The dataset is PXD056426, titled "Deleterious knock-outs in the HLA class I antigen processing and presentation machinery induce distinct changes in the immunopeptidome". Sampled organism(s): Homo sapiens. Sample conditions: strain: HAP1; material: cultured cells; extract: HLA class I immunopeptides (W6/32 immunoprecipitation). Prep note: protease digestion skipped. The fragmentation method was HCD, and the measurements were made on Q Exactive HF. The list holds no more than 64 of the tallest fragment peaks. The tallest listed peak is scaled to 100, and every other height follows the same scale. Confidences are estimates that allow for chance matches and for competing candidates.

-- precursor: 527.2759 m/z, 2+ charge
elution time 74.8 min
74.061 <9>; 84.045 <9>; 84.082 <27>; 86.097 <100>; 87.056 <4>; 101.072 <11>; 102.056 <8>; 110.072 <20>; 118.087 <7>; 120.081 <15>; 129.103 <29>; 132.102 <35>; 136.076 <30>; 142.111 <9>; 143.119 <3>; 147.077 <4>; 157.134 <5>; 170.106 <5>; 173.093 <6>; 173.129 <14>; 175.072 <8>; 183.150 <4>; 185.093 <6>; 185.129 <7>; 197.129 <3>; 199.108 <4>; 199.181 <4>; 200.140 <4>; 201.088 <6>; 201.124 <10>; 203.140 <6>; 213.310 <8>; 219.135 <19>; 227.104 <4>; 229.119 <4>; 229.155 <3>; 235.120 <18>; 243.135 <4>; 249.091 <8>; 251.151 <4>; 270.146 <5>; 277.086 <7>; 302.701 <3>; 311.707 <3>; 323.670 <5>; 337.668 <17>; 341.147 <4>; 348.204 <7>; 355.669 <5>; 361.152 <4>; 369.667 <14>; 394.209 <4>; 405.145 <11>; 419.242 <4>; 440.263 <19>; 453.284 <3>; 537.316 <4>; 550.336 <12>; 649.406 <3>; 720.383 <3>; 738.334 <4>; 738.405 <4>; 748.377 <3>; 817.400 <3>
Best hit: M[Oxidation]EQVPHIAL
Match confidence: 99%
Molecular formula: C46H76N12O14S; Intensity explained: 44%; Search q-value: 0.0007; Protein match: Serine/threonine-protein phosphatase 4 regulatory subunit 1 (PPP4R1, Q8TF05); Position in protein: 107-115; Protein's organism: Homo sapiens; Neutral mass: 1052.537 Da; Order not shown by the fragments: M1-E2
Explained peaks: {"immonium E-H2O": 84.045, "immonium L/I": 86.097, "immonium Q": 101.072, "immonium E": 102.056, "immonium H": 110.072, "y_1": 132.102, "y_2-H2O": 185.129, "y_2": 203.140, "a_2": 249.091, "b_2": 277.086, "b_3-CH4SO": 341.147, "internal PHI": 348.204, "b_6-NH3^2": 361.152, "b_6^2": 369.667, "b_3": 405.145, "internal PHIA": 419.242, "y_4": 453.284, "y_5": 550.336, "y_6": 649.406, "b_6": 738.334}